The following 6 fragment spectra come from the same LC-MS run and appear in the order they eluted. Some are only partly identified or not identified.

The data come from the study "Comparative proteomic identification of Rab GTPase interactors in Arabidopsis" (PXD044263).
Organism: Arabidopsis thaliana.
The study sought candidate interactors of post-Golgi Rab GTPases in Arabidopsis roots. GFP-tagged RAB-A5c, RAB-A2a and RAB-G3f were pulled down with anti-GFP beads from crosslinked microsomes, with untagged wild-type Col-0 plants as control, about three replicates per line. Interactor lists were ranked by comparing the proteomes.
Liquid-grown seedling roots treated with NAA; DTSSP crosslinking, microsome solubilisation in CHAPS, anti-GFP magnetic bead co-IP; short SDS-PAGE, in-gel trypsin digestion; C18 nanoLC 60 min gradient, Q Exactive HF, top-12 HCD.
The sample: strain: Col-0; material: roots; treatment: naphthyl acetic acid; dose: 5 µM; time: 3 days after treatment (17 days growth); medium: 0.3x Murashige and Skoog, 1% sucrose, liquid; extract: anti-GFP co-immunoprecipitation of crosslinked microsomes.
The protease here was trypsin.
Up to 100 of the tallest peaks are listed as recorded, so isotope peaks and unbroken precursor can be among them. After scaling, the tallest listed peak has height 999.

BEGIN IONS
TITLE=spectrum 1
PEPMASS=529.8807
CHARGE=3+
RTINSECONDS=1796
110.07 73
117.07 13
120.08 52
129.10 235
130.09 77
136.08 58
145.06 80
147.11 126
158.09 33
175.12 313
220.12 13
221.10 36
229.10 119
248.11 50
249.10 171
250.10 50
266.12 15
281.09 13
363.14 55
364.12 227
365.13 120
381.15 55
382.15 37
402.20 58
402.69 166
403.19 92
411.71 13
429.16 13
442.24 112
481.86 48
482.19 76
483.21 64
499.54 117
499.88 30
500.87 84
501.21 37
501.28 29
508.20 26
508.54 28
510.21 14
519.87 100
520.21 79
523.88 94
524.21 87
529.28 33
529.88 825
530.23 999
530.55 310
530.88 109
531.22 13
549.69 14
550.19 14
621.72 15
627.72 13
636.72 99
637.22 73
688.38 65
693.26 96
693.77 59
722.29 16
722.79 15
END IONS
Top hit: unknown

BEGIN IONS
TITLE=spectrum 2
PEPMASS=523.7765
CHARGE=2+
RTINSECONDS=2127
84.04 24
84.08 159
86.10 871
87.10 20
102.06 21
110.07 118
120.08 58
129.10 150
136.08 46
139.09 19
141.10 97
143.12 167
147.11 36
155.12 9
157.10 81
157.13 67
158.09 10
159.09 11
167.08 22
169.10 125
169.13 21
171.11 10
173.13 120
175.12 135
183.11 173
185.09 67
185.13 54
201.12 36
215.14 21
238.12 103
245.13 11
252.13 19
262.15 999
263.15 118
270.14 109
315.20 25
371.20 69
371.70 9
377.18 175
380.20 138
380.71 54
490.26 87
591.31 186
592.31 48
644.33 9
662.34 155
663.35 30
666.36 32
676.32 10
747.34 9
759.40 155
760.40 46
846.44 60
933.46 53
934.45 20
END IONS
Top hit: no confident match

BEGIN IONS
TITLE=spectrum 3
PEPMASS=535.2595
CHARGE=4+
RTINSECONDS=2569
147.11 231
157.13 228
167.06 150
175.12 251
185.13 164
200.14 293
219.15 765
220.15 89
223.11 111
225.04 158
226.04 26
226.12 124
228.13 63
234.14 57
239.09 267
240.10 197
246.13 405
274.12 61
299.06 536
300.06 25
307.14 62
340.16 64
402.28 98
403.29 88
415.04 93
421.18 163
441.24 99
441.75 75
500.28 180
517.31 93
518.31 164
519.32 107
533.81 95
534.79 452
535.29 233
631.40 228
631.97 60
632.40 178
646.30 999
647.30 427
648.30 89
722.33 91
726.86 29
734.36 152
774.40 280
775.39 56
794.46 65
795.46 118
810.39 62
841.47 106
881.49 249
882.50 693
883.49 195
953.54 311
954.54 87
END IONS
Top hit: unassigned

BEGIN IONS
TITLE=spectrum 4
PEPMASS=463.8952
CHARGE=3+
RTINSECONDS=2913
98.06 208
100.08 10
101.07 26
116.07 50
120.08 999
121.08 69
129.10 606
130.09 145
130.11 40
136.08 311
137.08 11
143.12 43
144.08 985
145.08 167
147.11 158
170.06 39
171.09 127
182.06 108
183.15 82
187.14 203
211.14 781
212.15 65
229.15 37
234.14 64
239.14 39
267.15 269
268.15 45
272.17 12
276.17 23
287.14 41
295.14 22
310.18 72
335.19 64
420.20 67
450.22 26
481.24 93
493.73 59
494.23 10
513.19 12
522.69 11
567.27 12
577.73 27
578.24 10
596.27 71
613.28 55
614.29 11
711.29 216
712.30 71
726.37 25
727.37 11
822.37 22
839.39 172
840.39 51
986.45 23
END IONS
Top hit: KQFSFM[Oxidation]EKNSK
How sure: favoured, 65%
Other possibilities: VVAKNHDDSNYK - outside chance, 5%; none of these - outside chance, 30%
Fragment ions under the best match:
- 101.07: imm Q
- 120.08: b2-H2O(2+)
- 129.10: y1-H2O
- 130.09: y1-NH3
- 130.11: y1-H2O iso1
- 147.11: y1
- 234.14: y2
- 450.22: y7(2+)
- 493.73: y8(2+)
- 494.23: y8(2+) iso1
- 567.27: y9(2+)
- 613.28: b10-H2O(2+)

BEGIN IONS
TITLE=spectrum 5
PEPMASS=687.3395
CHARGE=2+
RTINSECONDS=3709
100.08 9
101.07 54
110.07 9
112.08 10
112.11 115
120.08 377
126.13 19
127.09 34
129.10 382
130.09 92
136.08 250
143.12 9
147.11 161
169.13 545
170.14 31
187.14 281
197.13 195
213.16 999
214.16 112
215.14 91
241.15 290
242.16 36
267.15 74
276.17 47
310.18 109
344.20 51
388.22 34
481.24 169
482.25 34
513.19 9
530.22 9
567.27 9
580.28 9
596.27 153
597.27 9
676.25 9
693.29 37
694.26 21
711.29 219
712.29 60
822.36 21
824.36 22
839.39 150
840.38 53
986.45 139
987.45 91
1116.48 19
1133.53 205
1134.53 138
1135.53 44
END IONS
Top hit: unidentified

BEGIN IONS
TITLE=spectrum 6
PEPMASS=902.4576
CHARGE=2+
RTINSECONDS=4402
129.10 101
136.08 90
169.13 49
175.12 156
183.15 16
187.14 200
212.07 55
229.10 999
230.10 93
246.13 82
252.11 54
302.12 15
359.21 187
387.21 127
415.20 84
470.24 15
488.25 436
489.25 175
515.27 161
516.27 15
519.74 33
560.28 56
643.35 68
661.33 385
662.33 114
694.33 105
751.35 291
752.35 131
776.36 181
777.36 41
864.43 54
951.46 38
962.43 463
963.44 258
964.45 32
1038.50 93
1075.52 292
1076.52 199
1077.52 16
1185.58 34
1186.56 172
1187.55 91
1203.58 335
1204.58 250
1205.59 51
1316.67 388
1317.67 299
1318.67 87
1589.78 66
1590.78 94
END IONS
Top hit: no confident match